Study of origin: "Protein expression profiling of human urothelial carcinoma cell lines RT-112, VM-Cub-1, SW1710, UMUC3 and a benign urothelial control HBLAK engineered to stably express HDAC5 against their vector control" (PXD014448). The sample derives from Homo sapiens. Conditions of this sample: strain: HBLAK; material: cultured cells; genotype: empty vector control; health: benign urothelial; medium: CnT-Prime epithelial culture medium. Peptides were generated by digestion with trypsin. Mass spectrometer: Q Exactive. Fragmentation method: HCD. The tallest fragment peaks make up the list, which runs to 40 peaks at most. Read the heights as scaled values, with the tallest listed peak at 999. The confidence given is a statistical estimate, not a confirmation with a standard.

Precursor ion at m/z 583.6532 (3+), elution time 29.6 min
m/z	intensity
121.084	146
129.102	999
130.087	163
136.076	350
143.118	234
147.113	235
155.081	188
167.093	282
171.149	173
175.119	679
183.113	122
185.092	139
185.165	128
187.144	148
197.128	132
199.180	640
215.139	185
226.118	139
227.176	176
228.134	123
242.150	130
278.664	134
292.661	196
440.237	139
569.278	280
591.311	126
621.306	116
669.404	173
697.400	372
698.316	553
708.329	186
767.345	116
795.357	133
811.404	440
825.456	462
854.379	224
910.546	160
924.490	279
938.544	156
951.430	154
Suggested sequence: (cam)-LREQLQLLEEQHR
ID confidence: 0.55
Runners-up: something else - 0.45
Fragment annotation: a1 143.118, y1 175.119, b4++ 292.661, y3 440.237, y4 569.278, a5 669.404, b5 697.400, y5 698.316, y6 811.404, b6 825.456, a7 910.546, y7 924.490, b7 938.544